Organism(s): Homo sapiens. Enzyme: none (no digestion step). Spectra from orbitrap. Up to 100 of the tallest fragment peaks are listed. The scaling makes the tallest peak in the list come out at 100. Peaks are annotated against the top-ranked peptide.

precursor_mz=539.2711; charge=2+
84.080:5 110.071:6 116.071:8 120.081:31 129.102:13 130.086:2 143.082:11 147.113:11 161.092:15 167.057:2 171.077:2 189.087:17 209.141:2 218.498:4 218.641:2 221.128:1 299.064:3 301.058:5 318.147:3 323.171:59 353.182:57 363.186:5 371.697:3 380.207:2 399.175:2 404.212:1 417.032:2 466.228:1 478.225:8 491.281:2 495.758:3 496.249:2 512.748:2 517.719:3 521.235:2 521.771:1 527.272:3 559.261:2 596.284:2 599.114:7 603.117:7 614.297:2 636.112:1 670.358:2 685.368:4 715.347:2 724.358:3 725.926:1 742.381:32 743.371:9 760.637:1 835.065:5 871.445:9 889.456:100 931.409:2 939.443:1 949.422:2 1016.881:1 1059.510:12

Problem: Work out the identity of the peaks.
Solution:
84.080 immonium K-NH3
110.071 immonium H
120.081 immonium F
129.102 y1-H2O
130.086 y1-NH3
147.113 y1
161.092 a2
171.077 b2-H2O
189.087 b2
318.147 b3-H2O
363.186 y3
371.697 y7++
380.207 int. GGHK
399.175 int. FGGH
491.281 y4
495.758 y9++
685.368 y6
715.347 b7
742.381 y7
871.445 y8-H2O
889.456 y8
931.409 b9

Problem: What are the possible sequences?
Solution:
- STFGGHKSEK, confident